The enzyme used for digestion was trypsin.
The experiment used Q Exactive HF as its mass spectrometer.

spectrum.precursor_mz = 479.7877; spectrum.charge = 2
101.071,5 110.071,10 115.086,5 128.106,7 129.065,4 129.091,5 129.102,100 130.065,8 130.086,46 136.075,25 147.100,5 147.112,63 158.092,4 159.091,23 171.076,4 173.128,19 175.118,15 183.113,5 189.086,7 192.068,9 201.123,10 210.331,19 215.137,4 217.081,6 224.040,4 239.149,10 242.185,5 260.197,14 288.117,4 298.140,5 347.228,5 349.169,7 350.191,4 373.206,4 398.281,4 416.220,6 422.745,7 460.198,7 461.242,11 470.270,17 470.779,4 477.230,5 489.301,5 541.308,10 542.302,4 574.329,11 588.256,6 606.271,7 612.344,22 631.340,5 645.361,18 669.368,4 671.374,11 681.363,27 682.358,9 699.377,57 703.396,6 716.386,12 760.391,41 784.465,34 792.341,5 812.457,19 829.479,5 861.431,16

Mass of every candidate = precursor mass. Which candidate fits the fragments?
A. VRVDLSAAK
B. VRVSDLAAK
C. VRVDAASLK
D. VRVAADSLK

It is C, VRVDAASLK. Matched b and y ions by option: 5 for A, 3 for B, 11 for C and 8 for D.

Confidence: 0.99
Peaks accounted for: y1 (147.112); y2 (260.197); y3 (347.228); y5 (489.301); y7 (703.396); b4 (470.270); b5 (541.308); b6 (612.344); b7 (699.377); b7^2 (350.191); b8 (812.457); y1-H2O (129.102); y1-NH3 (130.086); y2-H2O (242.185); y4-NH3^2 (201.123); b2-NH3 (239.149); b7-H2O (681.363); a8 (784.465); p-H2O^2 (470.779)
Probable co-eluting peptide: VTDALNATR/2 at m/z 480.76, with y1 (175.118); y4 (461.242); y5 (574.329); y6 (645.361); y7 (760.391)